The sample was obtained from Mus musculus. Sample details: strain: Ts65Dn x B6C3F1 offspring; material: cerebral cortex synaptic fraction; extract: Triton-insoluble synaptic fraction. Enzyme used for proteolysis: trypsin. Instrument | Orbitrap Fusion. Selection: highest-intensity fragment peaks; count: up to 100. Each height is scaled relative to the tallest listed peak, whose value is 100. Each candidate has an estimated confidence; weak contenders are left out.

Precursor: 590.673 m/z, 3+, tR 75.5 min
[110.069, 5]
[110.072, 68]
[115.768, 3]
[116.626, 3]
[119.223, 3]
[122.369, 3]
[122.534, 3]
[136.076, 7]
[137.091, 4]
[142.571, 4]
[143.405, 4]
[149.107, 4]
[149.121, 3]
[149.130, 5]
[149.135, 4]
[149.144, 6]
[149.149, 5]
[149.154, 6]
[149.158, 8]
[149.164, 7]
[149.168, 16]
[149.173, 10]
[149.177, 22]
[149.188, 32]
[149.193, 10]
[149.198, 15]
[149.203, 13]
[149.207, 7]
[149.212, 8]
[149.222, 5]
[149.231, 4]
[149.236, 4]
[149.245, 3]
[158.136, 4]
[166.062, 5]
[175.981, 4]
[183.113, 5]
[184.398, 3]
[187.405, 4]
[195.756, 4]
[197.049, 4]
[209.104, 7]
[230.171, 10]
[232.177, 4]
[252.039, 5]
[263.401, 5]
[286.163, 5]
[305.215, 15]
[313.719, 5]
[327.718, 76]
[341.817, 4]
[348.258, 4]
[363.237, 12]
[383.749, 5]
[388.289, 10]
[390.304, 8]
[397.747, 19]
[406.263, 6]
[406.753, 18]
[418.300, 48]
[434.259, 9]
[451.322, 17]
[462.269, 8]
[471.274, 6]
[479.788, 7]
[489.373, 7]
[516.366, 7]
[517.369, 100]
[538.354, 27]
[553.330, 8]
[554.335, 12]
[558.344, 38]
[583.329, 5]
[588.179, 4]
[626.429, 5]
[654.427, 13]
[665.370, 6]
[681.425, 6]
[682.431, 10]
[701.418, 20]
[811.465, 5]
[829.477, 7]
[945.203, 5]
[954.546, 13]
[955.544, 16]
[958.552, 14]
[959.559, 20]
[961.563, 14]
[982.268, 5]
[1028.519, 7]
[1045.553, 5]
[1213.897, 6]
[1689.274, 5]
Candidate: (tmtpro)-LVHASEQYSK(tmtpro)
Confidence: secure, 99%
Alternatives: none close
Chemical formula: C67[13C]14H130N16[15N]4O23 | Share of listed intensity explained: 48% | Cleavages seen: 9 of 9 | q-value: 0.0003
Assignments:
  517.369 b2
  327.718 b3^2
  110.072 Imm-H
  418.300 b1
  538.354 y2
  701.418 y3
  397.747 b5-H2O^2
  406.753 b5^2
  451.322 y1
  305.215 cleaved tag
  654.427 b3
  363.237 b4^2
  462.269 b6-H2O^2
  390.304 a1
  136.076 Imm-Y
  209.104 internal HA
  489.373 a2
  829.477 y4
  1028.519 y6-NH3
  471.274 b6^2
  811.465 y4-H2O
  1045.553 y6
  626.429 a3